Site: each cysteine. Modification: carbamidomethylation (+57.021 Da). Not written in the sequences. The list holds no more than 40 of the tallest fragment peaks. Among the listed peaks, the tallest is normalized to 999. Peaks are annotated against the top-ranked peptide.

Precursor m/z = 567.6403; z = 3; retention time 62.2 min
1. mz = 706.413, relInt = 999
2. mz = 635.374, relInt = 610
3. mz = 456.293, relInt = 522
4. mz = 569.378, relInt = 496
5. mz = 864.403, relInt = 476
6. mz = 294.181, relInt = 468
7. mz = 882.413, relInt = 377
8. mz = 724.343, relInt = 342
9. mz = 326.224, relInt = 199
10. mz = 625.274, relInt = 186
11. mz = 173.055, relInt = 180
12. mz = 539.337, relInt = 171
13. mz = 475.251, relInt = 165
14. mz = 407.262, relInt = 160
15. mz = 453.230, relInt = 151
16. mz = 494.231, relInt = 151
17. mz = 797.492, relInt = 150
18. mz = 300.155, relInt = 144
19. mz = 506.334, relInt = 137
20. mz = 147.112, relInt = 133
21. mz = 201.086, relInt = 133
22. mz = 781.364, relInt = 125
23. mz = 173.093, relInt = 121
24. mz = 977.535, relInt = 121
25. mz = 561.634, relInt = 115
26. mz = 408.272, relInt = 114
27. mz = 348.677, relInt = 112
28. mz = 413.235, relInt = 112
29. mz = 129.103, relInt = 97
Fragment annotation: 147.112 -> y1 +K | 294.181 -> y2 +F | 407.262 -> y3 +L | 506.334 -> y4 +V | 635.374 -> y5 +E | 706.413 -> y6 +A | 173.055 -> b2 +DG | 494.231 -> b5 +ALH | 625.274 -> b6 +M | 724.343 -> b7 +V | 781.364 -> b8 +G | 882.413 -> b9 +T | 129.103 -> y1-H2O | 864.403 -> b9-H2O | 561.634 -> precursor-H2O^3 | 173.093 -> AE-CO internal | 201.086 -> AE internal | 300.155 -> AEV internal | 413.235 -> LAEV internal | 453.230 -> ALHM internal
Best match: DGALHMVGTLAEVLFK - confident
Chemical formula: C77H125N19O22S
Matched intensity: 72%
Precursor neutral mass: 1699.899 Da
Order not fixed by the main ion series: D1-G2, A3-H5

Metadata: Sample from Nezara viridula. Sample details: material: salivary glands; sex and stage: mature female; extract: soluble protein extract, trypsin digest. The digestion used trypsin. Data were collected on Q Exactive Plus.